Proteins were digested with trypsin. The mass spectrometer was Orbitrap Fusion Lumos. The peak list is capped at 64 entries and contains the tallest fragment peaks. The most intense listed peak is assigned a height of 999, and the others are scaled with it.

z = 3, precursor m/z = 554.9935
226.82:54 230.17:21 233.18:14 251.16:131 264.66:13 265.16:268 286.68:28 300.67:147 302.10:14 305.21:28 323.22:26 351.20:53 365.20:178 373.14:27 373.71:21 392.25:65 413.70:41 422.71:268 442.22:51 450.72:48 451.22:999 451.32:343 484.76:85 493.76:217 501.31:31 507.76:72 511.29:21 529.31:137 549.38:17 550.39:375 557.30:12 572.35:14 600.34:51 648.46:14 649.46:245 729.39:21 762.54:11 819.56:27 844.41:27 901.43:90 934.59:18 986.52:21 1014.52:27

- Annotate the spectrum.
  - y1 +K(+304.21), 451.32
- y2 +V, 550.39
- y3 +V, 649.46
- y4 +I, 762.54
- y5 +G, 819.56
- y6 +D, 934.59
- b1 +(+304.21)-S, 392.25
- b2 +H, 529.31
- b2++, 265.16
- b3 +A, 600.34
- b3++, 300.67
- b4 +E, 729.39
- b4++, 365.20
- b5 +D, 844.41
- b5++, 422.71
- b6 +G, 901.43
- b6++, 451.22
- b7 +I, 1014.52
- b7++, 507.76
- b8++ +V, 557.30
- b2-H2O, 511.29
- b5-H2O++, 413.70
- b6-H2O++, 442.22
- a2, 501.31
- a3, 572.35
- a7, 986.52
- int EDG, 302.10
- int AEDG, 373.14
- cleaved tag, 305.21

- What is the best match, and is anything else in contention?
  1. (+304.21)-SHAEDGIVVK(+304.21), 99%

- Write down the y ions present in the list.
  y1, y2, y3, y4, y5 and y6.